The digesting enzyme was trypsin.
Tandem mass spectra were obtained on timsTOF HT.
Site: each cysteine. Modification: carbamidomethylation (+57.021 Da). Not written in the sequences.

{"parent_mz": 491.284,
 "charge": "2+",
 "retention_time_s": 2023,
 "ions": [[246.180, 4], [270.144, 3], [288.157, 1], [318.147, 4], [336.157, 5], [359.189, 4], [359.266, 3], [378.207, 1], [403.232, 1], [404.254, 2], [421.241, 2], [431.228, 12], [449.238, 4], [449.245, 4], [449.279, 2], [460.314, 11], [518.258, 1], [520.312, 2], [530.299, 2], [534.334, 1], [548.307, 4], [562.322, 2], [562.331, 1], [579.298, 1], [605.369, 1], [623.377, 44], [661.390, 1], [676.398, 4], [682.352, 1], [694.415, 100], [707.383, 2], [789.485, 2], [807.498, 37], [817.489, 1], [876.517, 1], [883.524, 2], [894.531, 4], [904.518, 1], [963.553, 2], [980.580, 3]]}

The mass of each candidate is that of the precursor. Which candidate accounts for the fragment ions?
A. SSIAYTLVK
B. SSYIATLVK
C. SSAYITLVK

The answer is A, SSIAYTLVK. Ion types: b and y; matched: 10 for A, 6 for B and 6 for C.

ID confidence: confident, 99%
Fragment ions:
- 246.180: y2+
- 270.144: b3-H2O+
- 288.157: b3+
- 318.147: int AYT-H2O
- 336.157: int AYT
- 359.189: b4+
- 359.266: y3+
- 404.254: y7++
- 449.238: int IAYT
- 460.314: y4+
- 605.369: y5-H2O+
- 623.377: y5+
- 676.398: y6-H2O+
- 694.415: y6+
- 789.485: y7-H2O+
- 807.498: y7+
- 876.517: y8-H2O+
- 894.531: y8+